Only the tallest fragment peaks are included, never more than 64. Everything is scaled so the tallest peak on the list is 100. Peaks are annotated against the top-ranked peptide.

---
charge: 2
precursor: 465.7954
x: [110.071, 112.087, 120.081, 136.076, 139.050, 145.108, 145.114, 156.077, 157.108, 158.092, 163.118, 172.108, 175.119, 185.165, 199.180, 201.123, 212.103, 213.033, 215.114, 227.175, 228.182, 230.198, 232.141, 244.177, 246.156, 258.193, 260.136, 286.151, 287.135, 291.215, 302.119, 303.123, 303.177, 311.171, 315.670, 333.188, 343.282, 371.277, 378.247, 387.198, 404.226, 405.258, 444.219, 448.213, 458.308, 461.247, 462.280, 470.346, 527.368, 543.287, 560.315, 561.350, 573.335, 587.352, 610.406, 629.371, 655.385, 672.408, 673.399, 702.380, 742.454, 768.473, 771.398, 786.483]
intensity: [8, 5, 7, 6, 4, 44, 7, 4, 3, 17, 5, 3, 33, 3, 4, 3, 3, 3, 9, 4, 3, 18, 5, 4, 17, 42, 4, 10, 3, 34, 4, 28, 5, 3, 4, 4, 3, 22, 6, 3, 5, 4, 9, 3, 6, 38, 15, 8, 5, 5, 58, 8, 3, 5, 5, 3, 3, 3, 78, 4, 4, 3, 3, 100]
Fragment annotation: [(175.12, "y(1) +R"), (232.14, "y(2) +G"), (303.18, "y(3) +A"), (404.23, "y(4) +T"), (461.25, "y(5) +G"), (560.32, "y(6) +V"), (673.40, "y(7) +I"), (258.19, "b(1) +(itraq4)-L"), (371.28, "b(2) +I"), (470.35, "b(3) +V"), (527.37, "b(4) +G"), (157.11, "y(1)-H2O"), (158.09, "y(1)-NH3"), (215.11, "y(2)-NH3"), (286.15, "y(3)-NH3"), (387.20, "y(4)-NH3"), (444.22, "y(5)-NH3"), (543.29, "y(6)-NH3"), (655.39, "y(7)-H2O"), (610.41, "b(5)-H2O"), (230.20, "a(1)"), (343.28, "a(2)"), (287.14, "int(GTAG)"), (112.09, "imm. R-NH3"), (145.11, "tag ion")]
Candidate: (itraq4)-LIVGTAGR [firm]
Mods: an iTRAQ 4-plex tag on the N-terminus; Monoisotopic mass: 929.5780 Da; Intensity explained: 56%; Bonds covered: 7 of 7; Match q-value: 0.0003; From protein: Mitotic checkpoint protein BUB3 (Bub3, Q9WVA3); Position in protein: 150-157; Species: Mus musculus; Measured neutral mass: 929.576 Da

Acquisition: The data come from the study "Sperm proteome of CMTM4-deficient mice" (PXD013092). Sample species: Mus musculus. The sample: material: sperm; itraq mix: Cmtm4 knockout and wild type. enzyme=trypsin. Acquisition was done on Q Exactive.